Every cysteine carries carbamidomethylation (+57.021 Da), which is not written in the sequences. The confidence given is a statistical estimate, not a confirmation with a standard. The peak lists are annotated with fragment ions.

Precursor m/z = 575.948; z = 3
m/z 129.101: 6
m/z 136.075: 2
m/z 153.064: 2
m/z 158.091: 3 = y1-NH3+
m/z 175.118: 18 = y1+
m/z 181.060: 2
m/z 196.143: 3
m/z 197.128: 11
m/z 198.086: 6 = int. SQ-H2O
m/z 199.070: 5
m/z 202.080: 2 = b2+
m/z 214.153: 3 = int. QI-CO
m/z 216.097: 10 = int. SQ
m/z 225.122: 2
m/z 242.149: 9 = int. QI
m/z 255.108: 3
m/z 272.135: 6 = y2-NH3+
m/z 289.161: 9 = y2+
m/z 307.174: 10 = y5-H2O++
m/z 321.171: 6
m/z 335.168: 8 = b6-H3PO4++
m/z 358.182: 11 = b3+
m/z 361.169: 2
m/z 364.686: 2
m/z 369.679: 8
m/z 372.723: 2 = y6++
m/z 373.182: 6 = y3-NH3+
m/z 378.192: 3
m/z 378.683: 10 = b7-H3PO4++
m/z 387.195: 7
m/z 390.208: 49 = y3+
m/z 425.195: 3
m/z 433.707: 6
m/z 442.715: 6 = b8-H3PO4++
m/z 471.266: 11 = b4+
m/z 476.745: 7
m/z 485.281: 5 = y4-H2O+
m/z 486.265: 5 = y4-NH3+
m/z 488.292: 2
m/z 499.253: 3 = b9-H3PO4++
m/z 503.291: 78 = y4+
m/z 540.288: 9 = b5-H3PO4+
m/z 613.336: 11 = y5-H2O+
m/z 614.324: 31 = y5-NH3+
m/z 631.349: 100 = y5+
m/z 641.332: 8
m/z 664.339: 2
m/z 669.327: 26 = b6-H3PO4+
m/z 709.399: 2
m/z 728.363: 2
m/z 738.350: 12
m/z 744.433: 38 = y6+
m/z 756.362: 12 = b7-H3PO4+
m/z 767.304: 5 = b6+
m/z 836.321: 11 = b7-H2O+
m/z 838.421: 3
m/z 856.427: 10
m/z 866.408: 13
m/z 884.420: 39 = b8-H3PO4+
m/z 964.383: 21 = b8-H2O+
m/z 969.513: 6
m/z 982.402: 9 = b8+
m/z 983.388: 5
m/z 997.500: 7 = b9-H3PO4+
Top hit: SNRIS(+79.97)ESQIQLTNR (confident)
Monoisotopic mass: 1724.8207 Da
Bonds covered: 10 of 13
Observed mass: 1724.822 Da

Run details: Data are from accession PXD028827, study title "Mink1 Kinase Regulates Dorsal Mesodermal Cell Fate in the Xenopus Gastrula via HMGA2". The sample comes from Xenopus tropicalis. Data were collected on LTQ Orbitrap Elite.